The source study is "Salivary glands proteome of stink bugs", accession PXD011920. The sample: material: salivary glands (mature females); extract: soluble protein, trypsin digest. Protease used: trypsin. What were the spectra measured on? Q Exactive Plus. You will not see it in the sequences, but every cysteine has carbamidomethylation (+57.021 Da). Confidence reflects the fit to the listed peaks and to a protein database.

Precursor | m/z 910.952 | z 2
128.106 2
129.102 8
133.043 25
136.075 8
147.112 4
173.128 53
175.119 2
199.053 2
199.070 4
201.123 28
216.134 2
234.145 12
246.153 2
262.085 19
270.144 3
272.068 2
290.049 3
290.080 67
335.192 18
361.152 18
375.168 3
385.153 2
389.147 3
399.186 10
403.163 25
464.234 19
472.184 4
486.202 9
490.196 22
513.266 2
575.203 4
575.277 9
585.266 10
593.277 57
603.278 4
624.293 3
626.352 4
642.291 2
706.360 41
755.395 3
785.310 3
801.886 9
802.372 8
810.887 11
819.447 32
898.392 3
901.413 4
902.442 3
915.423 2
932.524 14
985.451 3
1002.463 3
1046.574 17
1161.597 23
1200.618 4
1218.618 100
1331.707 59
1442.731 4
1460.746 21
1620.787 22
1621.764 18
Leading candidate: TVCELGDNLIIEETSK, 99%
PTMs: only the fixed ones; Monoisotopic mass: 1819.8873 Da; Share of listed intensity explained: 88%; Cleavages seen: 14 of 15; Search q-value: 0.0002; Measured neutral mass: 1819.889 Da; Residues whose order the peaks leave open: T1-V2
Fragment matches: y11+ at 1218.618; internal CE at 290.080; y12+ at 1331.707; y5+ at 593.277; a2+ at 173.128; y6+ at 706.360; y7+ at 819.447; b2+ at 201.123; Imm-C(cam) at 133.043; internal CEL at 403.163; y10+ at 1161.597; b4+ at 490.196; y14+ at 1620.787; y13+ at 1460.746; internal CE-CO at 262.085; y4+ at 464.234; b3+ at 361.152; y3+ at 335.192; y9+ at 1046.574; y8+ at 932.524; y2+ at 234.145; y14++ at 810.887; b5-H2O+ at 585.266; y14-H2O++ at 801.886; y14-NH3++ at 802.372; y1-H2O+ at 129.102; b4-H2O+ at 472.184; y1+ at 147.112; y13-H2O+ at 1442.731; y11-H2O+ at 1200.618; b5+ at 603.278; precursor-NH3++ at 902.442; b9+ at 1002.463; internal VCE at 389.147; internal CEL-H2O at 385.153; b6-H2O+ at 642.291; internal CE-H2O at 272.068; y2-H2O+ at 216.134